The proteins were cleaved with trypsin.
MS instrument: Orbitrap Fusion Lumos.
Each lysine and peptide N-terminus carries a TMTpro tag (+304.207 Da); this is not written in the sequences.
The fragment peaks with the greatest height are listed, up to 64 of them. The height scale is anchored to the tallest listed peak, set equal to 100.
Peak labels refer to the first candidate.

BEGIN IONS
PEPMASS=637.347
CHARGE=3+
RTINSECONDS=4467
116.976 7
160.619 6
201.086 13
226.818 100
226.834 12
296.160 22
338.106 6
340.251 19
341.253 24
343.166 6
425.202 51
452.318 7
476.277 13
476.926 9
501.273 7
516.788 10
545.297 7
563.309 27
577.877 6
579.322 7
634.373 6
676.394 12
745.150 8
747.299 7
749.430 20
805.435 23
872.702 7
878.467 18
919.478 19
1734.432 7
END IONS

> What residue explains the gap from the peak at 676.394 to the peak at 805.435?
With a residue mass of 129.043, glutamate (E) matches the gap of 129.041.

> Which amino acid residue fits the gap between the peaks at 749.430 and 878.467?
gap=129.037; residue=glutamate (E); residue mass=129.043

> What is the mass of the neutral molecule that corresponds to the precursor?
1909.019 Da. Working: subtract the proton mass 1.00728 from the m/z, then multiply by 3.

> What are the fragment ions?
579.322 (y4) | 749.430 (y6 +LG) | 878.467 (y7 +E) | 476.277 (b2 +GN) | 563.309 (b3 +S) | 676.394 (b4 +L) | 805.435 (b5 +E) | 919.478 (b6 +N) | 545.297 (b3-H2O)

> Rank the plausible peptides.
GNSLENLELGYIQR (prob. 99%)